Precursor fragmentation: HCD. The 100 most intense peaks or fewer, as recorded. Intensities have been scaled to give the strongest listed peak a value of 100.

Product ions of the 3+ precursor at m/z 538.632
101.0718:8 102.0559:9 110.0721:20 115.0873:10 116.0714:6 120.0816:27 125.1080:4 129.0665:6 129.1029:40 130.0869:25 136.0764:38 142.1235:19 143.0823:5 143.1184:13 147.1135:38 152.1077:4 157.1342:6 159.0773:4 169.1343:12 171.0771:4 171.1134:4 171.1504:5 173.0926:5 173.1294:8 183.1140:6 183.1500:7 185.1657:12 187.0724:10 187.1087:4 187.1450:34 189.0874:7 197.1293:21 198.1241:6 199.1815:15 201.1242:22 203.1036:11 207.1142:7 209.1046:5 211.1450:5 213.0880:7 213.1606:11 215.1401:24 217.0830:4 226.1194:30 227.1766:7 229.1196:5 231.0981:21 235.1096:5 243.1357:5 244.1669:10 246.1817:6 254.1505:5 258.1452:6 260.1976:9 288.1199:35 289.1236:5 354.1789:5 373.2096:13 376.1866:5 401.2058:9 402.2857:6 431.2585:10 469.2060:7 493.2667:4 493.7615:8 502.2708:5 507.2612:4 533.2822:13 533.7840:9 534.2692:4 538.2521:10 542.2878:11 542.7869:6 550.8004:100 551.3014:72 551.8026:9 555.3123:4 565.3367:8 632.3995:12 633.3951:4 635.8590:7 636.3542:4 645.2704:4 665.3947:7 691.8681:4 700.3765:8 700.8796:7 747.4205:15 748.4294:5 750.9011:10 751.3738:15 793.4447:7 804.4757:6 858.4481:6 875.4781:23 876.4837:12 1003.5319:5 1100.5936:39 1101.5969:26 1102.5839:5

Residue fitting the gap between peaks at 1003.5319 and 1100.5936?
Delta = 97.0617; match: proline (P) (residue mass 97.0528).

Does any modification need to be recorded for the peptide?
No reportable modification.

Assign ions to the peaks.
101.0718 (immonium Q) | 102.0559 (immonium E) | 129.1029 (y1-18) | 130.0869 (y1-17) | 147.1135 (y1) | 187.1450 (a2) | 197.1293 (b2-18) | 215.1401 (b2) | 246.1817 (y2) | 288.1199 (int(TEG)) | 289.1236 (int(TEG) iso1) | 354.1789 (int(PQQ)) | 373.2096 (a4) | 401.2058 (b4) | 402.2857 (y3) | 469.2060 (int(PQQD)) | 493.2667 (y8-18^2) | 493.7615 (y8-17^2) | 502.2708 (y8^2) | 542.2878 (y9-17^2) | 542.7869 (y9-17^2 iso1) | 550.8004 (y9^2) | 551.3014 (y9^2 iso1) | 551.8026 (y9^2 iso2) | 632.3995 (y5) | 635.8590 (y11^2) | 691.8681 (y12-17^2) | 700.3765 (y12^2) | 700.8796 (y12^2 iso1) | 747.4205 (y6) | 748.4294 (y6 iso1) | 750.9011 (y13^2) | 858.4481 (y7-17) | 875.4781 (y7) | 876.4837 (y7 iso1) | 1003.5319 (y8) | 1100.5936 (y9) | 1101.5969 (y9 iso1)

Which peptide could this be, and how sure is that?
ITEGIPQQDMVRVK (firm, 99%)

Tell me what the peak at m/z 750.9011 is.
m/z 750.9011, ion y13^2, the last 13 residues (TEGIPQQDMVRVK), charge 2+.

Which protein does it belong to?
Succinate--CoA ligase [ADP/GDP-forming] subunit alpha, mitochondrial (SUCLG1, P53597), residues 143 to 156.